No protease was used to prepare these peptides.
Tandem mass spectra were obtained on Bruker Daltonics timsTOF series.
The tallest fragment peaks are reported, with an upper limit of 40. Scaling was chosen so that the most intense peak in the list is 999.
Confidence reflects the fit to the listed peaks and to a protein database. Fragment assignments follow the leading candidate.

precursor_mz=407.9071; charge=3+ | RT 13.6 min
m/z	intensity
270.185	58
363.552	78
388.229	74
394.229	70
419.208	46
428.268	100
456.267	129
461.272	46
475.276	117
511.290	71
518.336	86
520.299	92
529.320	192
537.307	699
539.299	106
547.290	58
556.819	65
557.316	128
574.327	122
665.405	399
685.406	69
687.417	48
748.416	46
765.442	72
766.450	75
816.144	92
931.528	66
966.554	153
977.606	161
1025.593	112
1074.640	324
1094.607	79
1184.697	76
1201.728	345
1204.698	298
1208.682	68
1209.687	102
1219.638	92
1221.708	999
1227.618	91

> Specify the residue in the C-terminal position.
Phenylalanine (F)

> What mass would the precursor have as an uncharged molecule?
1220.699 Da; that is (m/z − 1.00728) times 3.

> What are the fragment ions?
537.307 [y4]; 665.405 [y5 +K]; 766.450 [y6 +T]; 270.185 [b2 +RI]; 456.267 [b3 +W]; 557.316 [b4 +T]; 685.406 [b5 +K]; 539.299 [b4-H2O]; 428.268 [a3]; 529.320 [a4]; 1221.708 [p]

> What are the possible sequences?
RIWTKKRSF
Chance of being right: 99%

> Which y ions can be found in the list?
y4, y5 and y6.

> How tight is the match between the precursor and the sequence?
m/z calculated: 407.9120. Resulting error: -12.0 ppm.

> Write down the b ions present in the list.
b2, b3, b4 and b5.

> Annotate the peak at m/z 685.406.
m/z: 685.406 | Ion: b5 | Description: the first 5 residues (RIWTK), charge 1+